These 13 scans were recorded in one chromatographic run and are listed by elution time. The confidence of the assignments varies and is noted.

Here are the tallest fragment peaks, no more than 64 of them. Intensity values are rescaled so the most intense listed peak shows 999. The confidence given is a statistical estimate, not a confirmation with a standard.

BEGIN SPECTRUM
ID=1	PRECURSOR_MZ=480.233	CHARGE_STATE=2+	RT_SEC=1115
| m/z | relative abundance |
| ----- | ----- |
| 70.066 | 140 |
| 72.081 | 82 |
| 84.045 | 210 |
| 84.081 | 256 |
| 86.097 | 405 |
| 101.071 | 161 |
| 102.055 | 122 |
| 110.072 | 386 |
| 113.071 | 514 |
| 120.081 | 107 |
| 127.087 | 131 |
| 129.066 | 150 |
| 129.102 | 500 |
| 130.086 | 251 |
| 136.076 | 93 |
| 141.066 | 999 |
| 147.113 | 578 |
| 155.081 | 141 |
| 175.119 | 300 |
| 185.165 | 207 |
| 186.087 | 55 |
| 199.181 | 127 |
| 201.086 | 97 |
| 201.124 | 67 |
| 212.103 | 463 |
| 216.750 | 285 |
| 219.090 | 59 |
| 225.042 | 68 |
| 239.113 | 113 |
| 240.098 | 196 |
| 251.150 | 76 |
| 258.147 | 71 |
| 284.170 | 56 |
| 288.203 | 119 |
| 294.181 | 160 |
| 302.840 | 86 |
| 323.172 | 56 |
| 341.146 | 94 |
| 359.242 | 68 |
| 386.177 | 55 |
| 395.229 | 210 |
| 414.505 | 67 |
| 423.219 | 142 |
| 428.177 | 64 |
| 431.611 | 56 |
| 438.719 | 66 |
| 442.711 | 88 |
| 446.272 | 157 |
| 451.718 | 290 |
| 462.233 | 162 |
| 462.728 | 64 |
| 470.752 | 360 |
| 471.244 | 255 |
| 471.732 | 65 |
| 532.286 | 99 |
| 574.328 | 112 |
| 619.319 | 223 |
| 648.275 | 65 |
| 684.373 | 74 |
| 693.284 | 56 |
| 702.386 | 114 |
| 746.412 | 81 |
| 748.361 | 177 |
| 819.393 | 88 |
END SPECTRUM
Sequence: (+26.02)-GGAESHTFK
Confidence: 0.85
Theoretical neutral mass: 958.4508 Da
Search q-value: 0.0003
Source protein: Cysteine-rich protein 1 (Crip1, P63254)
Species: Mus musculus
Ions assigned:
* 84.05 = b1
* 84.08 = imm K-NH3
* 101.07 = internal GA-CO
* 102.06 = imm E
* 110.07 = imm H
* 113.07 = a2
* 120.08 = imm F
* 129.07 = internal GA
* 129.10 = y1-H2O
* 130.09 = y1-NH3
* 141.07 = b2
* 147.11 = y1
* 201.09 = internal AE
* 212.10 = b3
* 239.11 = internal HT
* 294.18 = y2
* 341.15 = b4
* 395.23 = y3
* 428.18 = b5
* 532.29 = y4
* 619.32 = y5
* 648.28 = b7-H2O
* 748.36 = y6
* 819.39 = y7

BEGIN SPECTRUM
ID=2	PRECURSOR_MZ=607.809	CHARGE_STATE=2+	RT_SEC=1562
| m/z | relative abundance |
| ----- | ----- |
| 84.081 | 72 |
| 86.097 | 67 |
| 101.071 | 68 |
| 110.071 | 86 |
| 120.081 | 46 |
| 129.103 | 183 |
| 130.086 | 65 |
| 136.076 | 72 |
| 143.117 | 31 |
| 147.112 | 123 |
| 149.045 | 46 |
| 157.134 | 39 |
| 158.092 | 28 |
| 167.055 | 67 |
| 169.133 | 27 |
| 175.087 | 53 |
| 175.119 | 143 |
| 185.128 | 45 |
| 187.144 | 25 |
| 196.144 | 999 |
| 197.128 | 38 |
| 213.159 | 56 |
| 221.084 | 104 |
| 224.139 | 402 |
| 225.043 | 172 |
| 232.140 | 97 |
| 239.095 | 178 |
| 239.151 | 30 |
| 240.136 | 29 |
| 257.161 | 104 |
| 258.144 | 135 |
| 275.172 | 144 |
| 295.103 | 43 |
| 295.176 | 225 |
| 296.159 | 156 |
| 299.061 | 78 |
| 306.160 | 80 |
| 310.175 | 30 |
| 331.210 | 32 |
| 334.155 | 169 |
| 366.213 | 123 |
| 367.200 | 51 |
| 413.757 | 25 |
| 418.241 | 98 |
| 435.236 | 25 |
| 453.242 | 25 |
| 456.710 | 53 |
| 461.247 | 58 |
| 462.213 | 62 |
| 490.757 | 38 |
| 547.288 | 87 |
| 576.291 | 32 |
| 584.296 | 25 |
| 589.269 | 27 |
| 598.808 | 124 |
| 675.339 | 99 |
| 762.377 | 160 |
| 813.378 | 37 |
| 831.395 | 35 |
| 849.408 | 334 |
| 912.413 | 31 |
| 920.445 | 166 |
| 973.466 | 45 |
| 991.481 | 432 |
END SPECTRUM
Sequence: none found

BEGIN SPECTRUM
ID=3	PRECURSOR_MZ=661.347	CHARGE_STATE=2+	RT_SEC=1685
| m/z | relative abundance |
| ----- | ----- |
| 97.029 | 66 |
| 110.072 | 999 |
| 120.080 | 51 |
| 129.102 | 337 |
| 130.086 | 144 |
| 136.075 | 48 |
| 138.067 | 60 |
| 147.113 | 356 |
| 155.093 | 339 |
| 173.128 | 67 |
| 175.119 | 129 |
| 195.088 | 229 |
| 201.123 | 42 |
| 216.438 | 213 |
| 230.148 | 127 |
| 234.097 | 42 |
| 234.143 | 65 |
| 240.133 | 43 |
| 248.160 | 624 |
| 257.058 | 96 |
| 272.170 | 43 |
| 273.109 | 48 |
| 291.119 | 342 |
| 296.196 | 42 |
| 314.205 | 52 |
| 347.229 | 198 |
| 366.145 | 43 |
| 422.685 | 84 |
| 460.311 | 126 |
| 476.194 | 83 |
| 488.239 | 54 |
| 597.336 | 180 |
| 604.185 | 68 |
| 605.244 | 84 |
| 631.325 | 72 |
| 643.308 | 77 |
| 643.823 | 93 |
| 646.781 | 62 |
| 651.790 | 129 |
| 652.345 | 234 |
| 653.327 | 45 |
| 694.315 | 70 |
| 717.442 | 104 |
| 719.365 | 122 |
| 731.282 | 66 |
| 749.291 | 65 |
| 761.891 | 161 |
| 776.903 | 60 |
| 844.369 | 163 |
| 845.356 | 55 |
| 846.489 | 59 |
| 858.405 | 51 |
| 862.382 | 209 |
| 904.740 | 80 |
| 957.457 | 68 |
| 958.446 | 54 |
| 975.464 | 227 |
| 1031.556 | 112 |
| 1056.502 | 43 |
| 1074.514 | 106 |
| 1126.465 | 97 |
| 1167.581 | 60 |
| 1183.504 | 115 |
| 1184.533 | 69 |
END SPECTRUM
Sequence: HH(+15.99)GQEGSILVTK
Confidence: 0.50
Other candidates: H(+15.99)HGQEGSILVTK (confidence 0.20)
The site of the modification is ambiguous.
Ions assigned (first sequence):
* 110.07 = imm H
* 129.10 = y1-H2O
* 130.09 = y1-NH3
* 147.11 = y1
* 173.13 = internal SI-CO
* 201.12 = internal SI
* 230.15 = y2-H2O
* 248.16 = y2
* 273.11 = b2-H2O
* 291.12 = b2
* 296.20 = internal SIL-H2O
* 314.21 = internal SIL
* 347.23 = y3
* 366.15 = b7-H2O^2
* 422.69 = b8-H2O^2
* 460.31 = y4
* 476.19 = b4
* 488.24 = b9^2
* 605.24 = b5
* 652.35 = p-H2O^2
* 717.44 = y7
* 731.28 = b7-H2O
* 749.29 = b7
* 844.37 = b8-H2O
* 845.36 = b8-NH3
* 846.49 = y8
* 862.38 = b8
* 957.46 = b9-H2O
* 958.45 = b9-NH3
* 975.46 = b9
* 1031.56 = y10
* 1056.50 = b10-H2O
* 1074.51 = b10
* 1167.58 = y11-NH3

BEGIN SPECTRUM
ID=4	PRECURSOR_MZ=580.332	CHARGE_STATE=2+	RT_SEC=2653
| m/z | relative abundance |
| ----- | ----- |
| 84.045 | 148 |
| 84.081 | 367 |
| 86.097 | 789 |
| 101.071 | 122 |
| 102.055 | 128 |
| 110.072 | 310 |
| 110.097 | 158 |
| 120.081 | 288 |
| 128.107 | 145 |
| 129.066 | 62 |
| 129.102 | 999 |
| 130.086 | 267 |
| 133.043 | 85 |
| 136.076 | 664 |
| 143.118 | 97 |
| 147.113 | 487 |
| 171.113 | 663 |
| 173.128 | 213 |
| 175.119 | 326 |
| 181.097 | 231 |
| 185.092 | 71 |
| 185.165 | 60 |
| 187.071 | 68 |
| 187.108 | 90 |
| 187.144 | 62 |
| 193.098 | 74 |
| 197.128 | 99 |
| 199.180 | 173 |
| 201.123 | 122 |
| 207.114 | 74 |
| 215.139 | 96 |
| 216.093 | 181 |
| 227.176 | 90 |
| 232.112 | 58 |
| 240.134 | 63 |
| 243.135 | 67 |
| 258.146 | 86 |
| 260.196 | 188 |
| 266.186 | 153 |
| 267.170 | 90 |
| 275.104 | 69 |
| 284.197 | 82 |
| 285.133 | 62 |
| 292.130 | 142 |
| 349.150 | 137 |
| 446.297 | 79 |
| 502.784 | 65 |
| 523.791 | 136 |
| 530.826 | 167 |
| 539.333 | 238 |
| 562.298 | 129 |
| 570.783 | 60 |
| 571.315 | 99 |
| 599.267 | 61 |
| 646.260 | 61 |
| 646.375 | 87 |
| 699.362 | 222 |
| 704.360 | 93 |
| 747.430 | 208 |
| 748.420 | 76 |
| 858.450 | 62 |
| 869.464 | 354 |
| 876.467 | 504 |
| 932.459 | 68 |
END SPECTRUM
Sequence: (+42.01)-LKETAESVLK
Confidence: 0.85
Theoretical neutral mass: 1158.6496 Da
Source protein: Heat shock 70 kDa protein 4 (Hspa4, Q61316)
Species: Mus musculus
Ions assigned:
* 84.05 = imm E-H2O
* 84.08 = imm K-NH3
* 86.10 = imm L/I
* 102.06 = imm E
* 128.11 = a1
* 129.10 = y1-H2O
* 130.09 = y1-NH3
* 147.11 = y1
* 260.20 = y2
* 266.19 = b2-H2O
* 267.17 = b2-NH3
* 284.20 = b2
* 446.30 = y4
* 502.78 = y9^2
* 646.38 = y6
* 747.43 = y7
* 858.45 = y8-H2O
* 876.47 = y8

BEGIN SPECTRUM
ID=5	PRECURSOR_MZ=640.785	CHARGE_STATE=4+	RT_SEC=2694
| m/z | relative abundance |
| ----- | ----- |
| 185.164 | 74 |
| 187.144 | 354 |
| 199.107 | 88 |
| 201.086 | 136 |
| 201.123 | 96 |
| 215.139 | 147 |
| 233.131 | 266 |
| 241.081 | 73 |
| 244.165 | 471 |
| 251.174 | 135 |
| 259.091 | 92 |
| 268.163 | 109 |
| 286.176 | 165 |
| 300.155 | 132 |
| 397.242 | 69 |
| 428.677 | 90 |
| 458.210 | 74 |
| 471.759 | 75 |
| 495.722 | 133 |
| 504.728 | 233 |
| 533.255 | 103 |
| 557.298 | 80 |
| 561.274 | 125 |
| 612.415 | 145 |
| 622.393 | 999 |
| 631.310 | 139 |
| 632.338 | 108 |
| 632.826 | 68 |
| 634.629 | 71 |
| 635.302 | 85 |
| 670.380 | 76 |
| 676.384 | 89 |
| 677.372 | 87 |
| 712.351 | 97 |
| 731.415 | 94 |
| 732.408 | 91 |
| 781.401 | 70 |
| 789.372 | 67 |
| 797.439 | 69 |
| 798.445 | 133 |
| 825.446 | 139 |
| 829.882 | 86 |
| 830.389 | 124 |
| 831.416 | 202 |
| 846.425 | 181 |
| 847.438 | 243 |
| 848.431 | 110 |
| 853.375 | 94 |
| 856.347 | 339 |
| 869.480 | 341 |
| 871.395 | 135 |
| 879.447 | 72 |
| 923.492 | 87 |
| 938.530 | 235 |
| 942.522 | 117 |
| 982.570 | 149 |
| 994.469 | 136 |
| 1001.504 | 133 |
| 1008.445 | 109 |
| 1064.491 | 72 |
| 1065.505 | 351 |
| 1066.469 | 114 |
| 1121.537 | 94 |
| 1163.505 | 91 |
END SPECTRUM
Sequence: unassigned

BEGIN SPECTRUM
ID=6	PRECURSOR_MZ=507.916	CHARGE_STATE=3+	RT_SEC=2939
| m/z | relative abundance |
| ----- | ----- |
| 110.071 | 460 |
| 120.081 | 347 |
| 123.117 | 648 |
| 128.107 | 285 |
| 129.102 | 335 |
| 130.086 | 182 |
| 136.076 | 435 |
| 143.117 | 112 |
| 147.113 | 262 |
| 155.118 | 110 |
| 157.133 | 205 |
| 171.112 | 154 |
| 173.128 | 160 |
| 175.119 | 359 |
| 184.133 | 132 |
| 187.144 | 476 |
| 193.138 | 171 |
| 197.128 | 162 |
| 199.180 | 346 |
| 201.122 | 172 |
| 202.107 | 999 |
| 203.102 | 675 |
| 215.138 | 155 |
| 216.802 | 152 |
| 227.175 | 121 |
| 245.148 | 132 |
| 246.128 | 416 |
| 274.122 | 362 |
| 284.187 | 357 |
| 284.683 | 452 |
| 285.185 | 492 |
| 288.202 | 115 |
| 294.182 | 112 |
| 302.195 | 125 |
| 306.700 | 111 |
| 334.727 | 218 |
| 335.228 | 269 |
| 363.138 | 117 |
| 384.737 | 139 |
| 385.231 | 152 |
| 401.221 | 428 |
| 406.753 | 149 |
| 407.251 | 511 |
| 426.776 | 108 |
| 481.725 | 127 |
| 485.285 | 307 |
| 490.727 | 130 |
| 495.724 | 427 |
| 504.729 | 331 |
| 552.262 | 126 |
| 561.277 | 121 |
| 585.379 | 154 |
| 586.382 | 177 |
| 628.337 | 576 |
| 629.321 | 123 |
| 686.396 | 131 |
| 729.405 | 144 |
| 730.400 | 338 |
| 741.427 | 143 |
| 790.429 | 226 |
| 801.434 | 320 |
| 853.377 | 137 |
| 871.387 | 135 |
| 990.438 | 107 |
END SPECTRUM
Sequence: EGGHIVYDHLPTPS
Confidence: 0.55
Ions assigned:
* 110.07 = imm H
* 136.08 = imm Y
* 203.10 = y2
* 363.14 = b4-H2O
* 495.72 = b9-H2O^2
* 504.73 = b9^2
* 552.26 = b10-H2O^2
* 561.28 = b10^2
* 853.38 = b8-H2O
* 871.39 = b8
* 990.44 = b9-H2O

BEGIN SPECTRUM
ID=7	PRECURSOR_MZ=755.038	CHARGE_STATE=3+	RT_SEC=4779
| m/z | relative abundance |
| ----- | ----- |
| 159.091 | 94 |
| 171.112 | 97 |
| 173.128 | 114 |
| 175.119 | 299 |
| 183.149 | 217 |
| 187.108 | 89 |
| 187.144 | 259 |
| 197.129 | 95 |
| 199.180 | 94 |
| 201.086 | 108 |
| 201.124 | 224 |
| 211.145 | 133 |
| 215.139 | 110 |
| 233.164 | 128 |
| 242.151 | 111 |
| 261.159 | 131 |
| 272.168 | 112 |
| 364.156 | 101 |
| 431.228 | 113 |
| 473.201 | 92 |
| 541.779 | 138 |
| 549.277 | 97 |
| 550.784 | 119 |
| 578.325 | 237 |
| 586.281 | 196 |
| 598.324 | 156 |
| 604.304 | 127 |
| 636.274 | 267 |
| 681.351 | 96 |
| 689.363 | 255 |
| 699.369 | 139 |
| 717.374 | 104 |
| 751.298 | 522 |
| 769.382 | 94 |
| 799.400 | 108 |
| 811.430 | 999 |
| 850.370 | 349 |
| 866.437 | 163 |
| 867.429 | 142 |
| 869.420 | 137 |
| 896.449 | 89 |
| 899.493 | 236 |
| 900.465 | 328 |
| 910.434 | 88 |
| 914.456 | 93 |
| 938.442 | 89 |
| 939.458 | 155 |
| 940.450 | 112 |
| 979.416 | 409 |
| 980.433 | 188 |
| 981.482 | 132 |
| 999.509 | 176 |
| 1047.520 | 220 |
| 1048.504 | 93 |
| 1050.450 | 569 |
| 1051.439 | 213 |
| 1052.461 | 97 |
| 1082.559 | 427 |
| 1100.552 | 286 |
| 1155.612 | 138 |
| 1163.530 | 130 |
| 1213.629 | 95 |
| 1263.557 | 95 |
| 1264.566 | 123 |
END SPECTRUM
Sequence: (+26.02)-KEFPGLSDVTIAEVDC(+57.02)TAER
Confidence: 0.30
Ions assigned:
* 175.12 = y1
* 431.23 = b3
* 541.78 = b10-H2O^2
* 550.78 = b10^2
* 598.32 = b11-H2O^2
* 636.27 = y5
* 681.35 = b6-NH3
* 751.30 = y6
* 850.37 = y7
* 979.42 = y8
* 981.48 = y18-H2O^2
* 999.51 = b9
* 1050.45 = y9
* 1082.56 = b10-H2O
* 1100.55 = b10
* 1163.53 = y10
* 1213.63 = b11
* 1264.57 = y11

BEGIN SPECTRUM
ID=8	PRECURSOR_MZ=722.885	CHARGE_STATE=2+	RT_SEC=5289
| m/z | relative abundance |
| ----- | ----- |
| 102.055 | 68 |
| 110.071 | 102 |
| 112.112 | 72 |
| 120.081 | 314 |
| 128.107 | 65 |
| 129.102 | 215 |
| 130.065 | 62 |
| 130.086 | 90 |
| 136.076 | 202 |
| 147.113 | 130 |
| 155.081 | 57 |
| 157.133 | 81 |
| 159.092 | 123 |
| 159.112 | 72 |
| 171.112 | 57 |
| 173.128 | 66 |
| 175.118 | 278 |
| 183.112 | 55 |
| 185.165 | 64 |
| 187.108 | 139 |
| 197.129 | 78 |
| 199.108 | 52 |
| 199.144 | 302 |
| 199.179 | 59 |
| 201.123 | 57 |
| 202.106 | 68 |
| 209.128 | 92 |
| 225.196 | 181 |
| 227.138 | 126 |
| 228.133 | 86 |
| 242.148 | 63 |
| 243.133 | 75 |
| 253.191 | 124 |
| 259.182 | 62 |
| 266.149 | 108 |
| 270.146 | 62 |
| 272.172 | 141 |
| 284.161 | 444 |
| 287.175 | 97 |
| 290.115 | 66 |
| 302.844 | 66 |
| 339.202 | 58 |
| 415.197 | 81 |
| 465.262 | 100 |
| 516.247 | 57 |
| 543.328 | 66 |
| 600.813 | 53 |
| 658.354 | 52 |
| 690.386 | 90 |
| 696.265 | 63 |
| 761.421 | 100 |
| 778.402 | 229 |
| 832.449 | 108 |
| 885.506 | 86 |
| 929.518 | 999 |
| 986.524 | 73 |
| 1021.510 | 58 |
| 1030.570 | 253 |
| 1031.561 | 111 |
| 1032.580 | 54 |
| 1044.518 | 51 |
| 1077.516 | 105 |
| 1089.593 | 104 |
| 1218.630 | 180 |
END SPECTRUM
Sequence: (+42.01)-ALGMTPAAFSALPR
Confidence: 0.80
Ions assigned:
* 120.08 = imm F
* 171.11 = internal LG
* 175.12 = y1
* 199.11 = internal TP
* 199.14 = a2
* 209.13 = b2-H2O
* 227.14 = b2
* 266.15 = b3-H2O
* 270.15 = internal TPA
* 272.17 = y2
* 284.16 = b3
* 290.12 = internal GMT
* 415.20 = b4
* 465.26 = y9^2
* 516.25 = b5
* 543.33 = y5
* 600.81 = y12-H2O^2
* 690.39 = y6
* 761.42 = y7
* 929.52 = y9
* 1030.57 = y10
* 1218.63 = y12

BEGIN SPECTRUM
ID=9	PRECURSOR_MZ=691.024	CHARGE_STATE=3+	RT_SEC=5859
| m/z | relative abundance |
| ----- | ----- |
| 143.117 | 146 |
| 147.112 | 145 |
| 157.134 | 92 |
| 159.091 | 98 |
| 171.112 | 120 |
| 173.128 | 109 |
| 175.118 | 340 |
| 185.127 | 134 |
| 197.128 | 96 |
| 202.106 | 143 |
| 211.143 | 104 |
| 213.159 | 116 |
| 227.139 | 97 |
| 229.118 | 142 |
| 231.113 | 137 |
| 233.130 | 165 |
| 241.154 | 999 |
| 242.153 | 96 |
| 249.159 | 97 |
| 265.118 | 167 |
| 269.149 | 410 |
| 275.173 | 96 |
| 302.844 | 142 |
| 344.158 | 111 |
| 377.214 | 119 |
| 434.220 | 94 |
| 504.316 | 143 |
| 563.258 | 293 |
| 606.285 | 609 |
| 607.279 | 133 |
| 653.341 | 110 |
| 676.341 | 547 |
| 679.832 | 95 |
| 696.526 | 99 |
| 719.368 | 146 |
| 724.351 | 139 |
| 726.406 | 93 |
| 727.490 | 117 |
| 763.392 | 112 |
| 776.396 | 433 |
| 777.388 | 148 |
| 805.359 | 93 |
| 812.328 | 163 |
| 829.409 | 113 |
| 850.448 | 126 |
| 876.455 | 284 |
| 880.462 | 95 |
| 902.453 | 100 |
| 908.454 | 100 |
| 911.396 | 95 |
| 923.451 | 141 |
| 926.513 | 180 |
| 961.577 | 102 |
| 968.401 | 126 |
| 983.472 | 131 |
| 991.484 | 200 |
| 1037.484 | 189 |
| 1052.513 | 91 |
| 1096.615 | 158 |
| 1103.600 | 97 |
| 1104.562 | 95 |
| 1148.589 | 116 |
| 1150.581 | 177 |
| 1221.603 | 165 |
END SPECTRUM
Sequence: (+26.02)-ELFSPLHALNFGIGGDTTR
Confidence: 0.90
Theoretical neutral mass: 2070.0534 Da
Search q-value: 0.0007
Source protein: Platelet-activating factor acetylhydrolase IB subunit alpha2 (Pafah1b2, Q61206)
Species: Mus musculus
Ions assigned:
* 175.12 = y1
* 241.15 = a2
* 269.15 = b2
* 377.21 = y3
* 606.29 = y6
* 679.83 = y13^2
* 719.37 = y7
* 776.40 = y8
* 850.45 = b7
* 923.45 = y9
* 1037.48 = y10
* 1148.59 = b10
* 1150.58 = y11
* 1221.60 = y12

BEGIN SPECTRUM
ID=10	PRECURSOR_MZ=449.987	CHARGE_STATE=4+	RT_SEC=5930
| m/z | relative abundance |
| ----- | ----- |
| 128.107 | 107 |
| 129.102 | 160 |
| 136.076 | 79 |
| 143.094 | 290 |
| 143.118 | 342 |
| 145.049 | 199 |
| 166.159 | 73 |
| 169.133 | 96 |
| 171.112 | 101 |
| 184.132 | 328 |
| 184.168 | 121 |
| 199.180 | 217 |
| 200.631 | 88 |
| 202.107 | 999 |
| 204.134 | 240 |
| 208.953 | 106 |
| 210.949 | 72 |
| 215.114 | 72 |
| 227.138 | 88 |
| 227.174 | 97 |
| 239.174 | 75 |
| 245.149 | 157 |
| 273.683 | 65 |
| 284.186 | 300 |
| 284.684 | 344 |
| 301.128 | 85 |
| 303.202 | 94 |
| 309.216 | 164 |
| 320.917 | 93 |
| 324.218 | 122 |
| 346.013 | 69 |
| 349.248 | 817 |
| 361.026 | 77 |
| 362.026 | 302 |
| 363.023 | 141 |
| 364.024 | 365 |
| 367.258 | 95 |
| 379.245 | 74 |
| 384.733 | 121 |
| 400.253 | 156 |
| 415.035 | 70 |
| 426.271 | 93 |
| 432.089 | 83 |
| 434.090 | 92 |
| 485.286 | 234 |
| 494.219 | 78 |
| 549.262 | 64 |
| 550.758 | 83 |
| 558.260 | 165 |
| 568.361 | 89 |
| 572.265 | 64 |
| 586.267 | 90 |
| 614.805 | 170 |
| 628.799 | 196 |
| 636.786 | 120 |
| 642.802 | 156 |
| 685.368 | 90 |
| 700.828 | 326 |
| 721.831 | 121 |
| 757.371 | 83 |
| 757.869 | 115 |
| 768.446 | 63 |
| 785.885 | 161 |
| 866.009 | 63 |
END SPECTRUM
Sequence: no confident match

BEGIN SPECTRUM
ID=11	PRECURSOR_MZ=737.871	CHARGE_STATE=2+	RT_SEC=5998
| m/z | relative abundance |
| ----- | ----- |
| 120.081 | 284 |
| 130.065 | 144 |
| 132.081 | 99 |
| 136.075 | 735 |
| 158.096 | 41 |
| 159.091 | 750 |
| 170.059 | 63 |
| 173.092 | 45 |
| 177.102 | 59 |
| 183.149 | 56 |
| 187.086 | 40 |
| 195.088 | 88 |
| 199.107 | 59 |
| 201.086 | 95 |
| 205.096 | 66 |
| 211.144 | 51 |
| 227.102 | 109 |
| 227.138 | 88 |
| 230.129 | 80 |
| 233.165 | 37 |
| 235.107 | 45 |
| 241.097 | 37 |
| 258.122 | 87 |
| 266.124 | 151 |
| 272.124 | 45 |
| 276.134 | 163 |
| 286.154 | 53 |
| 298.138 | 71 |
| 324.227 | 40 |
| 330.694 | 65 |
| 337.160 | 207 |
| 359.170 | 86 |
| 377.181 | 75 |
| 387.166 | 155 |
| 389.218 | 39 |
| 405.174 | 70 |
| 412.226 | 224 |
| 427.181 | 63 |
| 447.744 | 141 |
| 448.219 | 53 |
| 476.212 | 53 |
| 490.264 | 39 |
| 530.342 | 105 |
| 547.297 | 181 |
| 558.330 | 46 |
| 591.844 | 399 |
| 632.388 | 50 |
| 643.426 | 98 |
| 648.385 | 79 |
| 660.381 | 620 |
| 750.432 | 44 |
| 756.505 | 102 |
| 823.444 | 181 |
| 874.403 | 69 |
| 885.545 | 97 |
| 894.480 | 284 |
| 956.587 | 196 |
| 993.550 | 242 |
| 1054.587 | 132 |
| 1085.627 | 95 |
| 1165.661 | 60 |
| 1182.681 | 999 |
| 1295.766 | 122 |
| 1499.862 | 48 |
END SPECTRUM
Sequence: unknown

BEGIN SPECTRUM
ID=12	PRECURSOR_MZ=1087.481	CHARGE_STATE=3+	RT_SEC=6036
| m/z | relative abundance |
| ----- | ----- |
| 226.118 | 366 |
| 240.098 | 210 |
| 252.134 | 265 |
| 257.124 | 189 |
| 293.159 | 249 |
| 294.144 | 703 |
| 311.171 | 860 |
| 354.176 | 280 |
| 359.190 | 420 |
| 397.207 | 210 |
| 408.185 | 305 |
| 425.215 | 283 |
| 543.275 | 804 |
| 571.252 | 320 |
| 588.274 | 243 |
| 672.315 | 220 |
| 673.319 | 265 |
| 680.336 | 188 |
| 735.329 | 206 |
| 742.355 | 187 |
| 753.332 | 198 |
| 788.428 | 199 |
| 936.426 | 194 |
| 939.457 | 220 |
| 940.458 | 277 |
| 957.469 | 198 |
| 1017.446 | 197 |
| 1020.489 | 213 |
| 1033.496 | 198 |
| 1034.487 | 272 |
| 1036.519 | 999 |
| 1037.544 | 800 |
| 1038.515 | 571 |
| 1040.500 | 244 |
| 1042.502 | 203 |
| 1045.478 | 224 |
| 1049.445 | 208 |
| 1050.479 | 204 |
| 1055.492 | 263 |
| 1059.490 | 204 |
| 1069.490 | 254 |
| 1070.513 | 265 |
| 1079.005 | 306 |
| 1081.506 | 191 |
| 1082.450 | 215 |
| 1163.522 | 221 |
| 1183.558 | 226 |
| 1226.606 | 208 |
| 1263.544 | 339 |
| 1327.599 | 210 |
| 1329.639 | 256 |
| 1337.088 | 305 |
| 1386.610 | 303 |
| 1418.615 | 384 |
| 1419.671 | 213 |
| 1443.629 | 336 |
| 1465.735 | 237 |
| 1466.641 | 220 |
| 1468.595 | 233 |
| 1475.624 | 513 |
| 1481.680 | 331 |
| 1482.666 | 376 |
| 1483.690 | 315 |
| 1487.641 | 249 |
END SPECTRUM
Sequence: NPVNYFAEVEQMAFDPSNM(+15.99)PPGIEPSPDK with an aluminium ion in place of three protons (+23.958 Da); the site is not settled
Confidence: 0.40
Ions assigned:
* 252.13 = internal PPG
* 293.16 = b3-H2O
* 294.14 = b3-NH3
* 311.17 = b3
* 359.19 = y3
* 397.21 = internal PGIE
* 408.19 = b4-NH3
* 425.22 = b4
* 543.28 = y5
* 571.25 = b5-NH3
* 588.27 = b5
* 672.32 = y6
* 1017.45 = y19-CH4SO^2
* 1034.49 = b9
* 1036.52 = y10
* 1049.45 = y19^2
* 1163.52 = b10
* 1183.56 = y11
* 1263.54 = y23^2
* 1337.09 = y24^2
* 1386.61 = y25-CH4SO^2
* 1418.62 = y25^2
* 1443.63 = y26-CH4SO^2
* 1466.64 = y26-H2O^2
* 1475.62 = y26^2
* 1481.68 = y14

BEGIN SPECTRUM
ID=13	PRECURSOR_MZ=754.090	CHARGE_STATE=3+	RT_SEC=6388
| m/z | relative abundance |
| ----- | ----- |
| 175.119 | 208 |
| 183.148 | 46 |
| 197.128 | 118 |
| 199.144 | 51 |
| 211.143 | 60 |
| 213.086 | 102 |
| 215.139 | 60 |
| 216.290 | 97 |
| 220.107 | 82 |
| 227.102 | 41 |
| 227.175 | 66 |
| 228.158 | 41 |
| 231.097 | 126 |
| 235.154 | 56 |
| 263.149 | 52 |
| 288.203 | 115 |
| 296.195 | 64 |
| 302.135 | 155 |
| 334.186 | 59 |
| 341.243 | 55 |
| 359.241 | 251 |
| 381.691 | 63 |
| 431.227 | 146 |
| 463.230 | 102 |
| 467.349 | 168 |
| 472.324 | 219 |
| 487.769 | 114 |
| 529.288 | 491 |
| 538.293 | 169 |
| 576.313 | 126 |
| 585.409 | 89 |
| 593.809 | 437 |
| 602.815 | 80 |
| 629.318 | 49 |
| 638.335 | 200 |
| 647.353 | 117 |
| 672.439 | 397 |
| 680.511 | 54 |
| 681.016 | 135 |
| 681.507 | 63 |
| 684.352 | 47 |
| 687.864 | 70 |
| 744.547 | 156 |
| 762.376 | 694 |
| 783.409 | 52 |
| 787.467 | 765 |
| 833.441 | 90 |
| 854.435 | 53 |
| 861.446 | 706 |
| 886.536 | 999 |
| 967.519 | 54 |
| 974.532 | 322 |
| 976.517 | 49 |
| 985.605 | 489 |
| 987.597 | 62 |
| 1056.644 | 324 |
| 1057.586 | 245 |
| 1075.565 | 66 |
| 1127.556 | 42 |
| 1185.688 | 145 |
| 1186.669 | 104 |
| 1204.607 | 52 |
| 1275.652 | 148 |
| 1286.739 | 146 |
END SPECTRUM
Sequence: (+26.02)-VHAELADVLTEAVVDSILAIR
Confidence: 0.60
Ions assigned:
* 175.12 = y1
* 197.13 = internal LT-H2O
* 199.14 = internal VV
* 213.09 = internal TE-H2O
* 215.14 = internal LT
* 227.18 = internal IL
* 231.10 = internal TE
* 235.15 = a2
* 263.15 = b2
* 288.20 = y2
* 302.14 = internal TEA
* 334.19 = b3
* 359.24 = y3
* 381.69 = b7^2
* 431.23 = b8^2
* 463.23 = b4
* 472.32 = y4
* 487.77 = b9^2
* 529.29 = b10-H2O^2
* 538.29 = b10^2
* 576.31 = b5
* 585.41 = y5
* 593.81 = b11-H2O^2
* 602.82 = b11^2
* 638.34 = b12^2
* 647.35 = b6
* 672.44 = y6
* 687.86 = b13^2
* 762.38 = b7
* 787.47 = y7
* 861.45 = b8
* 886.54 = y8
* 974.53 = b9
* 985.61 = y9
* 1056.64 = y10
* 1185.69 = y11
* 1204.61 = b11
* 1275.65 = b12
* 1286.74 = y12

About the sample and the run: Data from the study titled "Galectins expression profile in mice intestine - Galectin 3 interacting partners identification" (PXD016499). The origin of the sample is Mus musculus. Sample details: strain: C57BL/6; material: jejunum enterocytes. Peptides were produced with trypsin as the protease. The fragments were produced by HCD.